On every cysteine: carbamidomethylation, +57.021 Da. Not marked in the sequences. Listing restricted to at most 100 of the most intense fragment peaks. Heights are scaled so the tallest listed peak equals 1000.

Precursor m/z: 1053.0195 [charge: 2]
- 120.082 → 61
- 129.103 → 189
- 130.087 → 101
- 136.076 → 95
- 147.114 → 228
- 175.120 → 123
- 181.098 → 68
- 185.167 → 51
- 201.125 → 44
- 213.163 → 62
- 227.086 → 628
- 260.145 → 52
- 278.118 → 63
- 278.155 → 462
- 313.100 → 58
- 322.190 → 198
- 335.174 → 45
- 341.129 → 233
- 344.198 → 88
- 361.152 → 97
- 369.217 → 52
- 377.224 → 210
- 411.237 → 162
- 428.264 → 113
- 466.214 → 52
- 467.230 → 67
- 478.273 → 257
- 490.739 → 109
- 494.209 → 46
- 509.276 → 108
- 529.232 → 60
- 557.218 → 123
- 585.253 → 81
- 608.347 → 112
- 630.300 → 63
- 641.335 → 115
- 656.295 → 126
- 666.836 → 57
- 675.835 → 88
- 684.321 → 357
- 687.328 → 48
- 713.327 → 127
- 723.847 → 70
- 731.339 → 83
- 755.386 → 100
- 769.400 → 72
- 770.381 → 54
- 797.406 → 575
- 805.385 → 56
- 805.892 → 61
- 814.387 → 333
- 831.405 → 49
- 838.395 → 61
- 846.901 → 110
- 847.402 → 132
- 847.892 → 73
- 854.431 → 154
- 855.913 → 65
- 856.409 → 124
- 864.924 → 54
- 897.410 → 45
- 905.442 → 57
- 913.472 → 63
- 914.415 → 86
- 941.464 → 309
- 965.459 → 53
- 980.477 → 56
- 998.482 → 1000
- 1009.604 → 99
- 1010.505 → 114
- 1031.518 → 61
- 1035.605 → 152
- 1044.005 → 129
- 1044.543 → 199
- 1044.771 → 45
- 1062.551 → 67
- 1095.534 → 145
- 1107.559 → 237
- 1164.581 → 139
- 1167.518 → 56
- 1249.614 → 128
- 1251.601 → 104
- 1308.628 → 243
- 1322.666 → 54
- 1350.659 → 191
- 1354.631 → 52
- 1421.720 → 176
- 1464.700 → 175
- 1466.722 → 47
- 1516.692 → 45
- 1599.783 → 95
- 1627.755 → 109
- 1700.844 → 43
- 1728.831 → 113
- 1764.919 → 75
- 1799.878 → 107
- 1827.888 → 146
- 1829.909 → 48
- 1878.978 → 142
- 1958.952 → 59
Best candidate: unassigned
Neutral mass: 2104.024 Da

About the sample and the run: Organism(s): Arabidopsis thaliana. Sample details: strain: Col-0; genotype: wild type; material: seedlings (cotyledons); treatment: lincomycin; time: 6 days after sowing; extract: soluble protein fraction. The digesting enzyme was trypsin. The data come from Q Exactive.